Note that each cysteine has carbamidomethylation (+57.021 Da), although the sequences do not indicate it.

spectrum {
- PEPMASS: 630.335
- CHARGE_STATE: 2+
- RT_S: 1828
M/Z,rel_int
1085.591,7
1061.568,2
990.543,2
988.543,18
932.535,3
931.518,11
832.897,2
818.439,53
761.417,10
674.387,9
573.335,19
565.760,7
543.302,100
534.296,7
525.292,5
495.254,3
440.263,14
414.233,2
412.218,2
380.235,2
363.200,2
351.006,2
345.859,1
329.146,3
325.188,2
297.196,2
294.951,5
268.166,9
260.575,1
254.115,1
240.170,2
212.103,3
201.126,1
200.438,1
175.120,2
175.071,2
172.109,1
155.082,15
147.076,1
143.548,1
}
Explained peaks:
147.076 a2
155.082 int PG
175.071 b2
175.120 y1
254.115 b3-18
268.166 int PGL
325.188 int PGLG
329.146 b4
363.200 y3
412.218 int PGLGS
534.296 y11-18^2
543.302 y11^2
573.335 y5
674.387 y6
761.417 y7
818.439 y8
931.518 y9
988.543 y10
1085.591 y11
Peptide matches:
- SSPGLGSTPLTSR (confidence 99%)
Modified residues: none; Molecular formula: C52H90N16O20; Theoretical neutral mass: 1258.6517 Da; Matched intensity: 81%; Backbone bonds with an ion: 9 of 12; Precursor neutral mass: 1258.655 Da; Order not fixed by the main ion series: P9-L10, T11-S12

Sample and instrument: organism=Homo sapiens. Dissociation method: HCD.